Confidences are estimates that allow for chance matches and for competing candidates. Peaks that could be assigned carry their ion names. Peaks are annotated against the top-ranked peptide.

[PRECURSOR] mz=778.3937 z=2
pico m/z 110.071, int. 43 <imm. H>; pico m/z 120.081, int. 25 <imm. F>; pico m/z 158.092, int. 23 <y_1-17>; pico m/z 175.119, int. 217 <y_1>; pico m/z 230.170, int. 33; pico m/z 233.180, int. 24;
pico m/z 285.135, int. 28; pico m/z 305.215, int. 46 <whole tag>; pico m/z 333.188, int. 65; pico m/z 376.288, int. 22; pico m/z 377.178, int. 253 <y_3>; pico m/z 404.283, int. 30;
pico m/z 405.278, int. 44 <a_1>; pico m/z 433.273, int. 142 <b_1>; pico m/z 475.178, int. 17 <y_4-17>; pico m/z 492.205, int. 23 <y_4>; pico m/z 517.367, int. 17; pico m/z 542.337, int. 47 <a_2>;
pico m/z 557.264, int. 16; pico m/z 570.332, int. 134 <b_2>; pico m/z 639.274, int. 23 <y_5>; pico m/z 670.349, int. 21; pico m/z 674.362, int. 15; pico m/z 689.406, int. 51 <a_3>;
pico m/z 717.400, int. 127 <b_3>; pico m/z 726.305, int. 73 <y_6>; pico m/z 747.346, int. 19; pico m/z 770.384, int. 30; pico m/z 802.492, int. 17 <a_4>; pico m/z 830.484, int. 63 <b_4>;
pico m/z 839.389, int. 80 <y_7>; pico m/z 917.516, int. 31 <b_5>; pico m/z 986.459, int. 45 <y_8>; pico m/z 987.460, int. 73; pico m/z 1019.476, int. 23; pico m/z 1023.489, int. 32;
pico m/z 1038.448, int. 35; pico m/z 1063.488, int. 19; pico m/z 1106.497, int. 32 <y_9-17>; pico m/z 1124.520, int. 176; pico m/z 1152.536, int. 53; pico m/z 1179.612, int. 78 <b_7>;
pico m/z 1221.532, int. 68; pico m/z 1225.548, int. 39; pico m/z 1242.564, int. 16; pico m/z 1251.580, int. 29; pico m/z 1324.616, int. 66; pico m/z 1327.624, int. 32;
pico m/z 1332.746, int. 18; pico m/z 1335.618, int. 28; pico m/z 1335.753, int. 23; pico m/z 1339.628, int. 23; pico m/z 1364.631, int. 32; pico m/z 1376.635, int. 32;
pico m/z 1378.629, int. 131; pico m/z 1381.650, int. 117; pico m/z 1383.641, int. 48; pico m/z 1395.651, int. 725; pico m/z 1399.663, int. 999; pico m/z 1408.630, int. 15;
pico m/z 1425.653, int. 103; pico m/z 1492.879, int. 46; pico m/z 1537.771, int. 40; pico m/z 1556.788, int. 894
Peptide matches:
#1 (tmtpro)-QHFISFDSDR: very strong
Calculated mass: 1554.7751 Da; Precursor mass error: -1.5 ppm; Intensity explained: 28%; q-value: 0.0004; Species: Rattus norvegicus; Stretches of unproven order: S8-D9

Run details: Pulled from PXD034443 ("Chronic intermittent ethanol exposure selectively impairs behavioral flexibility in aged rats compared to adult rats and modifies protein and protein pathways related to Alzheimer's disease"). Organism of origin: Rattus norvegicus. The sample: material: hippocampus; time: aged (70 weeks old at start); tmt mix: ethanol gavage and water gavage rats; fraction: 1. Digestion protease: trypsin. The peptides were measured on Q Exactive HF.